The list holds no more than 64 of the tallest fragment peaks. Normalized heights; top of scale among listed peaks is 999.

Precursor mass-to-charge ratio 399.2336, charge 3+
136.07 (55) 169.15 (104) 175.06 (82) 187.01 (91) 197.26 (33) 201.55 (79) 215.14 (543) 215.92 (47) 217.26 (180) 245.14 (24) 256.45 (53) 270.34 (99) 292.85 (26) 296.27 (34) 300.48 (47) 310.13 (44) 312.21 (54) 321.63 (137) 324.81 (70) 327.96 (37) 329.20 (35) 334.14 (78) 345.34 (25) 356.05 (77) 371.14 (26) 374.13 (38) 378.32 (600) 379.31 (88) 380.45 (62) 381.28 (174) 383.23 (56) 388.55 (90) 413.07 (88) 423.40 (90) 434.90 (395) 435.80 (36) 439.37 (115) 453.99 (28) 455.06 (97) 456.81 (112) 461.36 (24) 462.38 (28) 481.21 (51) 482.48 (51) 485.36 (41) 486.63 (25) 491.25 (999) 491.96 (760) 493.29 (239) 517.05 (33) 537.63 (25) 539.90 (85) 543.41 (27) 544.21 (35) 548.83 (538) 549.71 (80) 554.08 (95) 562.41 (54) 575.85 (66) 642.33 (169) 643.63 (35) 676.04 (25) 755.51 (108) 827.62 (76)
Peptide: VDLLIVGSHSR
How sure: near certain, 99%
Modifications: none | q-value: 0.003 | Source protein: ER6 protein (Os01g0511100, Q7F6U8) | Organism: Oryza sativa | Stretches of unproven order: V6-S10
Peaks accounted for:
175.06	y1
187.01	a2
215.14	b2
245.14	y2-NH3
310.13	b3-H2O
321.63	y6++
378.32	y7++
381.28	y3-H2O
423.40	b4-H2O
434.90	y8++
491.25	y9++
539.90	y10-H2O++
548.83	y10++
642.33	y6
755.51	y7

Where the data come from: Species of origin: Oryza sativa. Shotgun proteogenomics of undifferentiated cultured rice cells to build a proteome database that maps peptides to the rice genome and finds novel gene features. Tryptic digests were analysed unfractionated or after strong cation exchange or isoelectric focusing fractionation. Sample conditions: material: undifferentiated cultured cells; extract: tryptic digest; fraction: IEF fraction 5. The peptides come from proteins digested with trypsin. The experiment used LTQ Orbitrap as its mass spectrometer. Fragments were measured at unit resolution, so match them within 0.5 m/z.